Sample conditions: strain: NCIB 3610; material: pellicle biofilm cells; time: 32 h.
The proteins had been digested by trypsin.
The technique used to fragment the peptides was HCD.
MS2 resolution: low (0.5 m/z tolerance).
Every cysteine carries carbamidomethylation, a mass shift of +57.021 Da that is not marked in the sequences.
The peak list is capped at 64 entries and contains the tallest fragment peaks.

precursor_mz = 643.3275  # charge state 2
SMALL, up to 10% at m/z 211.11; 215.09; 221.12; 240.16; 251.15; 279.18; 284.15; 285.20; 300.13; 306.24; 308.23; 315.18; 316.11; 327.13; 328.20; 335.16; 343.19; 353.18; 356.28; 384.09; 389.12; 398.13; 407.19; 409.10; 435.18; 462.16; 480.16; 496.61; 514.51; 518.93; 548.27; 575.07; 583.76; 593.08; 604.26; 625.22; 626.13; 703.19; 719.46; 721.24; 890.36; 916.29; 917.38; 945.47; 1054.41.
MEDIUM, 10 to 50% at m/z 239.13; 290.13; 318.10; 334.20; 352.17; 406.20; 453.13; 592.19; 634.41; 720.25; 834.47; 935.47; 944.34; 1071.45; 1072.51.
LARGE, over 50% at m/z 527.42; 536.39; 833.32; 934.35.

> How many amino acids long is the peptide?
The peptide has 10 residues.

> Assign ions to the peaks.
- y8-H2O^2, 527.42
- y7, 934.35
- y8^2, 536.39
- y6, 833.32
- b3, 352.17
- y8, 1071.45
- y5, 720.25
- y7+i, 935.47
- y4, 592.19
- p-H2O^2, 634.41
- y8+i, 1072.51
- y6+i, 834.47
- b3-H2O, 334.20
- y3, 406.20
- y2-NH3, 318.10
- b4, 453.13
- b4-H2O, 435.18
- y5+i, 721.24
- b3+i, 353.18
- y5-NH3, 703.19
- y4+i, 593.08
- y4-NH3, 575.07
- y7-H2O, 916.29
- b2, 215.09
- y3+i, 407.19
- y8-NH3, 1054.41
- b5-H2O, 548.27
- y3-NH3, 389.12

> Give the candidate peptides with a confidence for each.
  TIHTLQWACR, high, 99%

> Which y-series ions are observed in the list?
y3, y4, y5, y6, y7 and y8.